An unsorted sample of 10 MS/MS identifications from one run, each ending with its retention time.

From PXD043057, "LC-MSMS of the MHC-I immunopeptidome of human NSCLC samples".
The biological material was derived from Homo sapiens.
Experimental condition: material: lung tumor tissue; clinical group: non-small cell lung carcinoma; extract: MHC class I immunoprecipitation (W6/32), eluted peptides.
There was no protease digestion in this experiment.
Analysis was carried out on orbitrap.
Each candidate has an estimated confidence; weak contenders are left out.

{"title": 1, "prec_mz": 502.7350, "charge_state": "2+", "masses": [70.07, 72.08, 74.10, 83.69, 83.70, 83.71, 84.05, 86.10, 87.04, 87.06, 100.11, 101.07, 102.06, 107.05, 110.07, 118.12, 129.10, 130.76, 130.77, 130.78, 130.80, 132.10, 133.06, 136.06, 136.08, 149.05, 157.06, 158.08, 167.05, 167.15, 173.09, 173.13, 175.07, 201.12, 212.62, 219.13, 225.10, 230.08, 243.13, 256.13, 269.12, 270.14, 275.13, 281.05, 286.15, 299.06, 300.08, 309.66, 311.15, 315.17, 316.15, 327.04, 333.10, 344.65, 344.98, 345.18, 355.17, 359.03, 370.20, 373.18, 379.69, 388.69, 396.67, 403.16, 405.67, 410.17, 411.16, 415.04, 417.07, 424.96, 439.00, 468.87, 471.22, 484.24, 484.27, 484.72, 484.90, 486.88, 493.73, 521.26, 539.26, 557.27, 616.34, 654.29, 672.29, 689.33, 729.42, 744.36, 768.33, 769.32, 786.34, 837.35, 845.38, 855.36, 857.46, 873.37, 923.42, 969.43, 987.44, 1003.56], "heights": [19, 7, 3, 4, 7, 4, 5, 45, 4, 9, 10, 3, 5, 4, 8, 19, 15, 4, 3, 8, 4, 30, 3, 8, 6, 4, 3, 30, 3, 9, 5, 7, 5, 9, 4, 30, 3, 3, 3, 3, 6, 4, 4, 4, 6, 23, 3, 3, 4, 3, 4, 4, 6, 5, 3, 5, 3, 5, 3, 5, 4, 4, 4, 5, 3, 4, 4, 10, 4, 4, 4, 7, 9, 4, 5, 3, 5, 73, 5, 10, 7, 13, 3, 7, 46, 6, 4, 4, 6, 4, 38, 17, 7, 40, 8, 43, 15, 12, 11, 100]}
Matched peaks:
mz,ion
70.07,imm P
84.05,imm E-H2O
86.10,imm L/I
87.06,imm N
102.06,a1
132.10,y1
201.12,y2-H2O
219.13,y2
269.12,b2-NH3
286.15,b2
315.17,y3-H2O
316.15,y3-NH3
355.17,b3-H2O
373.18,b3
493.73,precursor-H2O(2+)
539.26,b5-H2O
557.27,b5
654.29,b6-H2O
672.29,b6
768.33,b7-H2O
769.32,b7-NH3
786.34,b7
845.38,a8
855.36,b8-H2O
873.37,b8
Proposed peptide: ERSPSDNSL [0.99]
tR = 29.5 min

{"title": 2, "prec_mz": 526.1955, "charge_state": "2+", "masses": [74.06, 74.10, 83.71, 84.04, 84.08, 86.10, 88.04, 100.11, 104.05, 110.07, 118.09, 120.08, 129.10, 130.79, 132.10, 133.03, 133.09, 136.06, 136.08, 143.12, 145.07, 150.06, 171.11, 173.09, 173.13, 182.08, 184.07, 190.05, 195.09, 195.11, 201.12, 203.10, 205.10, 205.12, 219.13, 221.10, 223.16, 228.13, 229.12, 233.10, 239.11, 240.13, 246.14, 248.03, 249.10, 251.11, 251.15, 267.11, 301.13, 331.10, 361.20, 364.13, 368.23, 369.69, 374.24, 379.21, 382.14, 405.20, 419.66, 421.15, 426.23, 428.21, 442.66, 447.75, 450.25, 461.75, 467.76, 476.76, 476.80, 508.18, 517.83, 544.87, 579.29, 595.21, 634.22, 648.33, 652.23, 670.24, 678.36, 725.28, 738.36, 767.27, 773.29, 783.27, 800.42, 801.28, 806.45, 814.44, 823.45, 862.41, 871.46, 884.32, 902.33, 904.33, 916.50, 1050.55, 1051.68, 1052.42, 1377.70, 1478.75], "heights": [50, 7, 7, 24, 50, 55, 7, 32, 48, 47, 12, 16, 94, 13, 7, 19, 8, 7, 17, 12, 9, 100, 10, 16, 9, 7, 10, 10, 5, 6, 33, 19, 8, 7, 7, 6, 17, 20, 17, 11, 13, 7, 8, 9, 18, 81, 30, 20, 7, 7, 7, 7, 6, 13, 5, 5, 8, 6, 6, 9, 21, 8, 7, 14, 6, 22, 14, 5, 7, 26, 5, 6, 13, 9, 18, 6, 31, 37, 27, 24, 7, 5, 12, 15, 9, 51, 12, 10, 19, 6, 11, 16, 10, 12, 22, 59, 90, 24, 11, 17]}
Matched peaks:
mz,ion
74.06,imm T
84.04,imm E-H2O
88.04,imm D
104.05,imm M
110.07,imm H
150.06,y1
233.10,y2-H2O
239.11,a2
249.10,b2-H2O
251.11,y2
267.11,b2
364.13,b3-H2O
382.14,b3
421.15,b4-H2O
442.66,b9-H2O(2+)
508.18,b5-H2O
595.21,b6-H2O
652.23,b7-H2O
670.24,b7
767.27,y8-H2O
773.29,a8
783.27,b8-H2O
801.28,b8
884.32,b9-H2O
902.33,b9
904.33,y9-H2O
Proposed peptide: EHDGSSGMTM [0.99]
tR = 33.6 min

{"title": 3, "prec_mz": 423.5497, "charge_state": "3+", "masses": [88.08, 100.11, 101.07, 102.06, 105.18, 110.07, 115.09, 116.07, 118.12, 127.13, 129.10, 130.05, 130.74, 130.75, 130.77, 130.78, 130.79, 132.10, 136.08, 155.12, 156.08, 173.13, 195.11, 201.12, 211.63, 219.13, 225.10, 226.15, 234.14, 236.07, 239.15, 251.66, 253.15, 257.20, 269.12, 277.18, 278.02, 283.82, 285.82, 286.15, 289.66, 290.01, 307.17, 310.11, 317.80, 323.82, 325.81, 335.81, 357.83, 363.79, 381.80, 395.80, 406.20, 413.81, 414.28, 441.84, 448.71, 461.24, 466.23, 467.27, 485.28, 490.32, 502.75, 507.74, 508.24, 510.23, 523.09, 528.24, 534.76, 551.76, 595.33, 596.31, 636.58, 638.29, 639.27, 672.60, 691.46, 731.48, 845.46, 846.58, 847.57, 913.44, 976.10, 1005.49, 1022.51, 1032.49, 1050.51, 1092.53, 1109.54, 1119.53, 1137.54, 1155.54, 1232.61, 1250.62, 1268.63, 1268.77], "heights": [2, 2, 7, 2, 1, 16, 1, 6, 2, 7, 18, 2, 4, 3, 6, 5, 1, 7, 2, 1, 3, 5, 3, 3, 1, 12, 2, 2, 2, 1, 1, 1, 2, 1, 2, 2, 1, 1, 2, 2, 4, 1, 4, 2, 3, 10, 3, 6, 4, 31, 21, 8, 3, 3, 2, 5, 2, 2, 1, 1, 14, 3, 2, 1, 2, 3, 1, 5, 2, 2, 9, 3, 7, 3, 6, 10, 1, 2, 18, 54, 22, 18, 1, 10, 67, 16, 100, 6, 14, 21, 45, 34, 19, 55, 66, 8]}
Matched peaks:
mz,ion
101.07,imm Q
102.06,a1
110.07,imm H
132.10,y1
201.12,y2-H2O
219.13,y2
234.14,b4-H2O(2+)
269.12,b2-NH3
286.15,b2
307.17,b5(2+)
310.11,int. GDH
448.71,b8-NH3(2+)
467.27,b4-H2O
485.28,b4
510.23,y5-H2O
528.24,y5
595.33,b5-H2O
596.31,b5-NH3
638.29,y6-H2O
639.27,y6-NH3
913.44,b8
1022.51,a9
1050.51,b9
1109.54,a10
1119.53,b10-H2O
1137.54,b10
1268.63,precursor
Proposed peptide: ERAKQQGDHSL [0.99]
tR = 18.1 min

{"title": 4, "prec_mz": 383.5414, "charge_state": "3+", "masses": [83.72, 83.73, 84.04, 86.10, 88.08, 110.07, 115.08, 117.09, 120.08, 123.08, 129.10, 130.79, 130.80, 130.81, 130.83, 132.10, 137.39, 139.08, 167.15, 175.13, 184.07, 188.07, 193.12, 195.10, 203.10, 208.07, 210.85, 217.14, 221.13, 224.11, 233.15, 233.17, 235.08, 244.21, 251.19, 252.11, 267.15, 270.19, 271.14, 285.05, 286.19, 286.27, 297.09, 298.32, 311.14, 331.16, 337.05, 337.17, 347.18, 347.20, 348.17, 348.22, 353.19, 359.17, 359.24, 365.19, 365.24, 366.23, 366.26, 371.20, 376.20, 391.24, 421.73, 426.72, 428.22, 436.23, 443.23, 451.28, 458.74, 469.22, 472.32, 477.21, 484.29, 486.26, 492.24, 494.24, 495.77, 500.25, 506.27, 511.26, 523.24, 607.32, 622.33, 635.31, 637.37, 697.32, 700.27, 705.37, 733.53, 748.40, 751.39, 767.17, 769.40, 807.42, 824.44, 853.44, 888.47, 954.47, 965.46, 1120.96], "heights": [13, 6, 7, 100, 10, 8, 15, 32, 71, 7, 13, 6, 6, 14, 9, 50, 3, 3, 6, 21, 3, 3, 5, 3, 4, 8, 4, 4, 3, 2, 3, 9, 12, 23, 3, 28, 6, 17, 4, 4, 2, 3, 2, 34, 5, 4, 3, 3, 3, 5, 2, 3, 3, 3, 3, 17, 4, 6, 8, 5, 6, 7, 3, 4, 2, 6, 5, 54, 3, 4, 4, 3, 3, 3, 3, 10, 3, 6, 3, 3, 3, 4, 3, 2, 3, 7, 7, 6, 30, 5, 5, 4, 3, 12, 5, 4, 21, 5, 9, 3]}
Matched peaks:
mz,ion
84.04,imm E-H2O
86.10,imm L/I
110.07,imm H
120.08,imm F
132.10,y1
224.11,a2
233.15,y2
235.08,b2-NH3
252.11,b2
347.18,b3-H2O
348.17,b3-NH3
365.19,b3
376.20,b6-H2O(2+)
458.74,b7(2+)
477.21,b4-NH3
494.24,b4
500.25,b8-H2O(2+)
622.33,b5
637.37,y5-H2O
751.39,b6-H2O
769.40,b6
Proposed peptide: NHLEKFFTL [0.99]
tR = 76.6 min

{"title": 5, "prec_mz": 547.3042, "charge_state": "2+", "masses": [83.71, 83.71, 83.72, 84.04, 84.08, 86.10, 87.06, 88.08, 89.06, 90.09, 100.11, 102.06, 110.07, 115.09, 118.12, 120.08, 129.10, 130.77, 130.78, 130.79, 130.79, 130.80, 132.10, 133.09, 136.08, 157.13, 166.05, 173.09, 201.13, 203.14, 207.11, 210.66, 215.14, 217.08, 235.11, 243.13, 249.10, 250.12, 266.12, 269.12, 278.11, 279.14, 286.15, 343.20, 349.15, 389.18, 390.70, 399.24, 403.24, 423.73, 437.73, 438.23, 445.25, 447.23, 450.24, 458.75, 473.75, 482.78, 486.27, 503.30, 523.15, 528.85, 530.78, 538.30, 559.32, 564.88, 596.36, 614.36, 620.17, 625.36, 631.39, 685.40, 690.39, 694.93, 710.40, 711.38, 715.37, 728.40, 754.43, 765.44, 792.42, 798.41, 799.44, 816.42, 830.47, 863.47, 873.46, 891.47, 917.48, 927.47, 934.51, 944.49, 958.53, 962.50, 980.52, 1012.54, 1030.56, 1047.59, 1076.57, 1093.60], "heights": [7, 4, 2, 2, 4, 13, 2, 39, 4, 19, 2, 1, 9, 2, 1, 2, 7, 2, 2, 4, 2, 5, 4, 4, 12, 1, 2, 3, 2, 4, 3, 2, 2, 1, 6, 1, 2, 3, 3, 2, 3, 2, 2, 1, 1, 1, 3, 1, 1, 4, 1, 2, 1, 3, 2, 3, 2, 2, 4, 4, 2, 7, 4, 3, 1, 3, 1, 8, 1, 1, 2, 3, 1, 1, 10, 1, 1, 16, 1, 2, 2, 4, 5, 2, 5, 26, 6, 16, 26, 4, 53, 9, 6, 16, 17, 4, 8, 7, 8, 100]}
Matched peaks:
mz,ion
84.04,imm E-H2O
84.08,imm K-NH3
86.10,imm L/I
87.06,imm N
102.06,a1
132.10,y1
136.08,imm Y
203.14,y2
269.12,b2-NH3
286.15,b2
349.15,int. NYA
399.24,b3
437.73,b7-NH3(2+)
482.78,y8(2+)
486.27,b4
538.30,precursor-H2O(2+)
596.36,b5-H2O
614.36,b5
710.40,b6-H2O
711.38,b6-NH3
728.40,b6
863.47,a7
873.46,b7-H2O
891.47,b7
934.51,a8
944.49,b8-H2O
962.50,b8
1093.60,precursor
Proposed peptide: ERISKNYAL [0.99]
tR = 42.5 min

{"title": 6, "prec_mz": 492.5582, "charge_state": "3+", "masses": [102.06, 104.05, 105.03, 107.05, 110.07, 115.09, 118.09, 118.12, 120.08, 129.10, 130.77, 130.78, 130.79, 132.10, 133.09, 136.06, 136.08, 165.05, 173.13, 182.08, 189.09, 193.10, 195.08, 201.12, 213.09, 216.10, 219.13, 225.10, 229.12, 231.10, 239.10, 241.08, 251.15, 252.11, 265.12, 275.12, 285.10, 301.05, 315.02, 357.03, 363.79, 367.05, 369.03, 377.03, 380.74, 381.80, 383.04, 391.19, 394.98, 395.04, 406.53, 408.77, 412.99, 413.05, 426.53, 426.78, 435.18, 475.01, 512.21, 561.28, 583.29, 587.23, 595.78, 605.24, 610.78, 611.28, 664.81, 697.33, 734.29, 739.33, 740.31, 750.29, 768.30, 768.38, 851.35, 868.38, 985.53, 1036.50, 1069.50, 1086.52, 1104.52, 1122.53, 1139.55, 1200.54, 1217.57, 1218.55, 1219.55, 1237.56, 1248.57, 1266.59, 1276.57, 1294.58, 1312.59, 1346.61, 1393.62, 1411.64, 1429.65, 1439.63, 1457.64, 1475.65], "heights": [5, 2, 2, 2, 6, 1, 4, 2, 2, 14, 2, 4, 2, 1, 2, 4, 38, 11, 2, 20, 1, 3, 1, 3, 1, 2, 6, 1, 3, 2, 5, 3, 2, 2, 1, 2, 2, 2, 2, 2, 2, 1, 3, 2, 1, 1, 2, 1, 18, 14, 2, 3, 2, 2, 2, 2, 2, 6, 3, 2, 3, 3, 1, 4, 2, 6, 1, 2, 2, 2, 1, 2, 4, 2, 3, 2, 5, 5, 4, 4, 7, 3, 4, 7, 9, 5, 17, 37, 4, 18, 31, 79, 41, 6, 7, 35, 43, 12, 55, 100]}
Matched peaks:
mz,ion
102.06,a1
104.05,imm M
136.08,imm Y
182.08,y1
231.10,a2
239.10,y2
241.08,b2-H2O
406.53,y9(3+)
664.81,y10-H2O(2+)
1069.50,y8-NH3
1104.52,b8-H2O
1122.53,b8
1200.54,y9-NH3
1217.57,y9
1219.55,b9-H2O
1237.56,b9
1266.59,a10
1276.57,b10-H2O
1294.58,b10
1346.61,y10
1475.65,precursor
Proposed peptide: EEMRERKYDGY [0.99]
tR = 30.7 min

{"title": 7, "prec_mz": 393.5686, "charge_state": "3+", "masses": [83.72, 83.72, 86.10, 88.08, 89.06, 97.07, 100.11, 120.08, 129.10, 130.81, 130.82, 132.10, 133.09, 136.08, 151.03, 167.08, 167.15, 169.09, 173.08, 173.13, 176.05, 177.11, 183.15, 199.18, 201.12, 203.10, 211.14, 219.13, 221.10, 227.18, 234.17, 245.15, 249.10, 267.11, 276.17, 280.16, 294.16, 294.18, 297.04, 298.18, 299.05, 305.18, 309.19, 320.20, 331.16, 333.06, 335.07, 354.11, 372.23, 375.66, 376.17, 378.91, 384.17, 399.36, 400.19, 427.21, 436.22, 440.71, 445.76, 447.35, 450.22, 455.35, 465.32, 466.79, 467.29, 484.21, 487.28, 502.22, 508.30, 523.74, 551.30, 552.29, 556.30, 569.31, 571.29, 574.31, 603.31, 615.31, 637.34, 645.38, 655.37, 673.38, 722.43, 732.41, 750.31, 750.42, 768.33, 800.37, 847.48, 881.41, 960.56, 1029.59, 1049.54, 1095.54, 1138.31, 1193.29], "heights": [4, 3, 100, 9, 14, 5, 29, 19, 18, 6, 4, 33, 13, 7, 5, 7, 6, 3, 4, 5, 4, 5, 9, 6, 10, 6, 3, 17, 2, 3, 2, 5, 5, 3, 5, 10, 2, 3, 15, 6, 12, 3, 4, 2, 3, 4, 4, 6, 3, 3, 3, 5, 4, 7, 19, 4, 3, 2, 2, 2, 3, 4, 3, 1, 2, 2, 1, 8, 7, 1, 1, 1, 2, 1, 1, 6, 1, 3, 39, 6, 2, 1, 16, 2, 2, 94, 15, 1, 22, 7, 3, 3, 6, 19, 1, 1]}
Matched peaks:
mz,ion
86.10,imm L/I
132.10,y1
183.15,int. LP-CO
201.12,y2-H2O
211.14,int. LP
219.13,y2
249.10,int. HE-H2O
267.11,int. HE
280.16,int. PLS-H2O
298.18,int. PLS
508.30,b4
637.34,b5
722.43,a6
732.41,b6-H2O
750.42,b6
847.48,b7
960.56,b8
1029.59,b9-H2O
Proposed peptide: TRIHELPLSL [0.99]
tR = 71.0 min

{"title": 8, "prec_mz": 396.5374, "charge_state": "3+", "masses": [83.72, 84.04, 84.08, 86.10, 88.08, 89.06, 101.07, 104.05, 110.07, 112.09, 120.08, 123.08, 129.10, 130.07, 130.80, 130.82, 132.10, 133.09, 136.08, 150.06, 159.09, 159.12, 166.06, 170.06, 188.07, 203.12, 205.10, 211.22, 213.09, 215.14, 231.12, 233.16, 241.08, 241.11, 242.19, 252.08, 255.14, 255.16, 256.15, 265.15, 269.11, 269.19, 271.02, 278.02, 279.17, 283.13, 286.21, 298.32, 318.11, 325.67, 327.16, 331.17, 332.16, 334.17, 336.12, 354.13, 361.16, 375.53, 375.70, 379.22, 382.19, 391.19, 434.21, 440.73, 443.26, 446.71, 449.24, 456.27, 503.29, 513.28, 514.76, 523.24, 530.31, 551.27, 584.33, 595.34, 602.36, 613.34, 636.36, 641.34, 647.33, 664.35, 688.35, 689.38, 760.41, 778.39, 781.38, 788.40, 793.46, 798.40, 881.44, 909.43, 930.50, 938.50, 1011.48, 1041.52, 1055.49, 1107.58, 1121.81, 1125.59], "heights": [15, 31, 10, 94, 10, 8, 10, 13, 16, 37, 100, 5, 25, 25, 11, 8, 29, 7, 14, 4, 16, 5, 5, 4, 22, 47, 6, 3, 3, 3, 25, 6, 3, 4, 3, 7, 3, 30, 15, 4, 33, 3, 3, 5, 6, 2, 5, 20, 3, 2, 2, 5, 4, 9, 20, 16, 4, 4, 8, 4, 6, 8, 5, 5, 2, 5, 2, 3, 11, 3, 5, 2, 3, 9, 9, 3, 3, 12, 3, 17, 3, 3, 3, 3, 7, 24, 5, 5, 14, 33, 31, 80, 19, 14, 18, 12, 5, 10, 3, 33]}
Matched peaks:
mz,ion
84.04,imm Q-NH3
86.10,imm L/I
101.07,imm Q
104.05,imm M
110.07,imm H
112.09,imm R-NH3
120.08,imm F
132.10,y1
241.11,a2
269.11,b2
279.17,y2
327.16,b5(2+)
382.19,b3
391.19,b6(2+)
446.71,b7-NH3(2+)
513.28,int. LDRQ
781.38,b6
788.40,y6-H2O
881.44,a7
909.43,b7
Proposed peptide: MHLDRQQFL [0.99]
tR = 59.1 min

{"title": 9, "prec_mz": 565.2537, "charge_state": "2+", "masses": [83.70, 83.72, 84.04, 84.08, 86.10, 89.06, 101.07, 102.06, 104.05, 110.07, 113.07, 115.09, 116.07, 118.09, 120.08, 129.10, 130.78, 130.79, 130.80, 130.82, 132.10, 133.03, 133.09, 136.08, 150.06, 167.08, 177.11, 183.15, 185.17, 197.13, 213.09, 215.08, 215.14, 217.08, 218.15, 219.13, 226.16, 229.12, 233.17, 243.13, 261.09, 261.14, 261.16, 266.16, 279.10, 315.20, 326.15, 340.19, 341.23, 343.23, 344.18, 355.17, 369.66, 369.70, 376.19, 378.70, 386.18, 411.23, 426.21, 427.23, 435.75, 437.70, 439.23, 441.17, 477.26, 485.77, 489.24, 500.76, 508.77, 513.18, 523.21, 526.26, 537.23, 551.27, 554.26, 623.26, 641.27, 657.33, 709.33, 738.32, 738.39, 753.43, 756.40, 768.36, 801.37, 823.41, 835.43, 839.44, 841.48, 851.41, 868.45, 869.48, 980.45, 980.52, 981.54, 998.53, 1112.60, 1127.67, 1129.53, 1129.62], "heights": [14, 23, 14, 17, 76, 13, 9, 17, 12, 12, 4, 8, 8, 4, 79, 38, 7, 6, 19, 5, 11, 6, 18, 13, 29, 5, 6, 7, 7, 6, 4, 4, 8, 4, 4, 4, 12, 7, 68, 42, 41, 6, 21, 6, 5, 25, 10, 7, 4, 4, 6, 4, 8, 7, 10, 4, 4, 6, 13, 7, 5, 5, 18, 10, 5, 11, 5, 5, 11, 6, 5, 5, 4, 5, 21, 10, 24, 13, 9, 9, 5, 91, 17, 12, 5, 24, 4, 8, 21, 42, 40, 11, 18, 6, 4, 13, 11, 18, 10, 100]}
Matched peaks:
mz,ion
84.04,imm E-H2O
84.08,imm K-NH3
86.10,imm L/I
102.06,imm E
104.05,imm M
110.07,imm H
150.06,y1
261.09,y2-H2O
266.16,b2
279.10,y2
340.19,int. PLE
369.66,b6(2+)
426.21,b7(2+)
489.24,y4
513.18,int. HMED
623.26,b5-H2O
641.27,b5
738.32,b6
823.41,a7
851.41,b7
980.45,b8
Proposed peptide: KHMEDPLEM [0.99]
Likely co-fragmented peptide: FLDPNNIPKA/2 at m/z 564.81, with y2 218.15, b2 261.16, y3 315.20, b3 376.19, y7 753.43, y8 868.45
tR = 55.3 min

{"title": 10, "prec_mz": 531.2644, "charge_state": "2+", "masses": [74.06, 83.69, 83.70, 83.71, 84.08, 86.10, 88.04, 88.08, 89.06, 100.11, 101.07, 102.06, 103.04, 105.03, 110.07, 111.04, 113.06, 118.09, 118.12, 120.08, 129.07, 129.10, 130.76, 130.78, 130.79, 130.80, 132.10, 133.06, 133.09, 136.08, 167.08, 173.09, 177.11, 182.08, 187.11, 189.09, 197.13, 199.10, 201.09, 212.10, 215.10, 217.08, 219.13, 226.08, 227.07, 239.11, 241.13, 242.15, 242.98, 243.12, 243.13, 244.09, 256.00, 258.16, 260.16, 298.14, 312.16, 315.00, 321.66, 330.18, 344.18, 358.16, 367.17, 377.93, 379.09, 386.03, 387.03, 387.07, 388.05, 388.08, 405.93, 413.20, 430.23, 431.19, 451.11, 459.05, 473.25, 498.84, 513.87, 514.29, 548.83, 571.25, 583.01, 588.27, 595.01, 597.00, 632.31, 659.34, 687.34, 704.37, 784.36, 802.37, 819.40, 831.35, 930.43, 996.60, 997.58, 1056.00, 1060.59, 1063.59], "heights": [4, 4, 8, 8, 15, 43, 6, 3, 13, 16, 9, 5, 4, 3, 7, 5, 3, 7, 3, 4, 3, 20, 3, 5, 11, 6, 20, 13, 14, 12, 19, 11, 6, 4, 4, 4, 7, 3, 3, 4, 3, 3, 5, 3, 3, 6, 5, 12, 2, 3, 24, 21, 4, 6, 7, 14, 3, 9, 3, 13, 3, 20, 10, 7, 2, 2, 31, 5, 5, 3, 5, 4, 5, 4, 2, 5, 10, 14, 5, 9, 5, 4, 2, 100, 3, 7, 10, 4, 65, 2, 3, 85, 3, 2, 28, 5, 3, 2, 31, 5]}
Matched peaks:
mz,ion
74.06,a1
86.10,imm L/I
88.04,imm D
101.07,imm Q
132.10,y1
187.11,int. DV-CO
215.10,int. DV
241.13,b2-NH3
242.15,y2-H2O
243.13,y2-NH3
244.09,int. QD
258.16,b2
260.16,y2
344.18,b6(2+)
358.16,y3-NH3
473.25,b4
571.25,b5-NH3
588.27,b5
659.34,a6
687.34,b6
784.36,b7-H2O
802.37,b7
930.43,b8
Proposed peptide: TRSQDVDQL [0.99]
tR = 37.3 min